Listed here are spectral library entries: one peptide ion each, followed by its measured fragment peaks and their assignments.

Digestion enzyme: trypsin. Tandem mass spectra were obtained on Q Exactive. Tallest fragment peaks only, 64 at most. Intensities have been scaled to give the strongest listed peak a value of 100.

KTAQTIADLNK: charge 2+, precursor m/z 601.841
* 101.071 <5> <imm Q>
* 101.107 <4> <a1+>
* 118.199 <2>
* 129.102 <100> <y1-H2O+>
* 130.086 <13> <y1-NH3+>
* 136.075 <3>
* 147.113 <17> <y1+>
* 151.086 <3>
* 157.132 <2>
* 175.118 <6>
* 185.127 <3>
* 187.144 <4>
* 200.103 <3>
* 209.091 <3>
* 212.138 <3> <b2-H2O+>
* 213.159 <4>
* 225.892 <2>
* 226.118 <14>
* 230.111 <2>
* 230.148 <3> <b2+>
* 239.050 <2>
* 240.133 <2>
* 244.129 <9> <y2-NH3+>
* 247.281 <2>
* 259.140 <3>
* 261.155 <18> <y2+>
* 268.101 <2>
* 273.214 <2>
* 300.153 <4> <internal IAD>
* 337.875 <2>
* 372.224 <5>
* 374.237 <11> <y3+>
* 381.322 <2>
* 384.184 <2>
* 442.722 <3>
* 442.779 <5>
* 489.264 <4> <y4+>
* 497.266 <3>
* 525.264 <3>
* 560.301 <9> <y5+>
* 673.387 <4> <y6+>
* 774.426 <3> <y7+>
* 829.435 <21> <b8+>
* 973.544 <5> <y9+>
* 974.536 <6>
* 986.284 <4>
Estimated probability: 99%